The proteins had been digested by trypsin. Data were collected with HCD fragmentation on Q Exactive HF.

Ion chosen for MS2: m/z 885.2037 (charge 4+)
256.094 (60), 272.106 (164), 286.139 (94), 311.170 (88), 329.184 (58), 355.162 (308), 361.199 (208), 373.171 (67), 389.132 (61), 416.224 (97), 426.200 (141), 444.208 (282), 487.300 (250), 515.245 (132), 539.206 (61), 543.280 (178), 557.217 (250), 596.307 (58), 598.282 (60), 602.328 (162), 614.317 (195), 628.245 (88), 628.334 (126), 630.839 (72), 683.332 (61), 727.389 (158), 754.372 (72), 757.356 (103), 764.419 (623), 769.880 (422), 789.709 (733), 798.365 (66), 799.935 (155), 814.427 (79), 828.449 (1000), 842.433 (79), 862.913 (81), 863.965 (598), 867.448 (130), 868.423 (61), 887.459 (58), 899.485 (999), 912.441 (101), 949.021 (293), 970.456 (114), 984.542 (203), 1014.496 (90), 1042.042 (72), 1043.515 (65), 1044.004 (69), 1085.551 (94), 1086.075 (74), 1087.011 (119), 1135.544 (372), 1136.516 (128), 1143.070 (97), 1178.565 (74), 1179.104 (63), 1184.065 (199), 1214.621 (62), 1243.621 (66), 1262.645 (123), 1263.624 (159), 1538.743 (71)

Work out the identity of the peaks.
630.84 (y11²⁺), 764.42 (y14²⁺), 799.94 (y15²⁺), 828.45 (y16²⁺), 863.97 (y17²⁺), 899.49 (y18²⁺), 949.02 (y19²⁺), 984.54 (y20²⁺), 1042.04 (y21²⁺), 1085.55 (y22²⁺), 1143.07 (y23²⁺), 1262.65 (y26²⁺), 286.14 (b3), 373.17 (b4), 444.21 (b5), 543.28 (b6), 614.32 (b7), 727.39 (b8), 814.43 (b9), 1014.50 (b11), 1243.62 (y11-NH3), 355.16 (b4-H2O), 426.20 (b5-H2O), 596.31 (b7-H2O), 867.45 (b10-H2O), 329.18 (internal-SAVA), 389.13 (internal-ADSD), 557.22 (internal-PAADSD)

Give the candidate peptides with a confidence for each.
AVDSAVALSAEPAADSDAVAAGAPGLPGREEVFATVR - very high, 98%

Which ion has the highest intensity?
Ion: y16²⁺. m/z: 828.449. Corresponds to the last 16 residues (GAPGLPGREEVFATVR), charge 2+.

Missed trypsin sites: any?
Yes: after R29 (1 in all).

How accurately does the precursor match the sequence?
That is an error of +3.1 ppm, since the calculated m/z is 885.2010.